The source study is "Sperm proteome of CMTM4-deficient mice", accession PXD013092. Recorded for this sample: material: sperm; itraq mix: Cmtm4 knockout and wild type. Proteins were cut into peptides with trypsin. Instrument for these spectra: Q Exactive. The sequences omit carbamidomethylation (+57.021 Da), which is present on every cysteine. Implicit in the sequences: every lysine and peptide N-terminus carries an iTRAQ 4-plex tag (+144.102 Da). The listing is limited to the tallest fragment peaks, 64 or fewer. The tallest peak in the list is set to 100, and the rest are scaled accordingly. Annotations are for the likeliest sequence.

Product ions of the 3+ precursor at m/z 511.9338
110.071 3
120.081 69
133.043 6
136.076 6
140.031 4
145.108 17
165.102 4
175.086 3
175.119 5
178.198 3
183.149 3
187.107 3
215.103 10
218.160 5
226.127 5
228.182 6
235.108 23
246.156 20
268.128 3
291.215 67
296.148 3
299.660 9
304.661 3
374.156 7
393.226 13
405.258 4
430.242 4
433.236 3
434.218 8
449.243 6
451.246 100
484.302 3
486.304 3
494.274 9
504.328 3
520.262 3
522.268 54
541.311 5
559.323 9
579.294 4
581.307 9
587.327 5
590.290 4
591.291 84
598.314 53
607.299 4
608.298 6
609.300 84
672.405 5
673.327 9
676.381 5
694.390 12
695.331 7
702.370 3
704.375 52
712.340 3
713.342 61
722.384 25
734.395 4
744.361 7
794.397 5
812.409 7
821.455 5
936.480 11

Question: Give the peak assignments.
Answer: 120.081 is immonium F, 133.043 is immonium C(cam), 145.108 is whole tag, 187.107 is internal VD-28, 215.103 is internal VD, 218.160 is a(1), 226.127 is y(2)^2, 246.156 is b(1), 291.215 is y(1), 299.660 is y(3)^2, 393.226 is b(2), 433.236 is y(2)-18, 434.218 is y(2)-17, 451.246 is y(2), 494.274 is a(3), 522.268 is b(3), 581.307 is a(4), 591.291 is b(4)-18, 598.314 is y(3), 609.300 is b(4), 694.390 is a(5), 695.331 is y(4)-18, 704.375 is b(5)-18, 713.342 is y(4), 722.384 is b(5), 794.397 is y(5)-18, 812.409 is y(5), 821.455 is b(6), 936.480 is b(7)

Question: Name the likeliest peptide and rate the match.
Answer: TFESLVDFCK
Match confidence: 99%

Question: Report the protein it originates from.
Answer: Hydroxyacyl-coenzyme A dehydrogenase, mitochondrial (Hadh, Q61425), residues 193 to 202.

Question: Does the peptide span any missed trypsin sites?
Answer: No, none.

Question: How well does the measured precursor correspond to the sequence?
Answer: Calculated m/z: 511.9336; error: +0.5 ppm.

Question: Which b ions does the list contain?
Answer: b1, b2, b3, b4, b5, b6 and b7.